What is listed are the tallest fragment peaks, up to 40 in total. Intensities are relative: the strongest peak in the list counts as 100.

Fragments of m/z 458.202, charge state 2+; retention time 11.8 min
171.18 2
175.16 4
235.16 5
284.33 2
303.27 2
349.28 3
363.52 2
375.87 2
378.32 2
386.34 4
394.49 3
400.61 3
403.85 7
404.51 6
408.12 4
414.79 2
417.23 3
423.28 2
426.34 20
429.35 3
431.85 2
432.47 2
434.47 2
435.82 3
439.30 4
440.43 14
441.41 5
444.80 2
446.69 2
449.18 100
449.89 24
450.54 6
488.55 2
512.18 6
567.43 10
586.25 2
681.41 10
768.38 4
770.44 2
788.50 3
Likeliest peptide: M[Oxidation]SNYTQR
Confidence: very strong
Modifications: oxidation on M1
Elemental formula: C36H58N12O14S
Calculated monoisotopic mass: 914.3916 Da
Cleavages seen: 6 of 6
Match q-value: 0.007
Source protein: Methionine--tRNA ligase (metG, A0A1M5ZXV0)
Position in protein: 166-172
Species: Butyrivibrio fibrisolvens
Observed mass: 914.389 Da
Residues whose order the peaks leave open: none
Labelled peaks: 449.18 [precursor-18(2+)], 681.41 [y5], 567.43 [y4], 512.18 [b4], 235.16 [b2], 175.16 [y1], 386.34 [y3-18], 768.38 [y6], 349.28 [b3], 303.27 [y2]

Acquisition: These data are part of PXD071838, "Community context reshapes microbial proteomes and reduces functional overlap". Proteolytic enzyme: trypsin. Fragmented using CID. Fragments were measured at unit resolution, so match them within 0.5 m/z.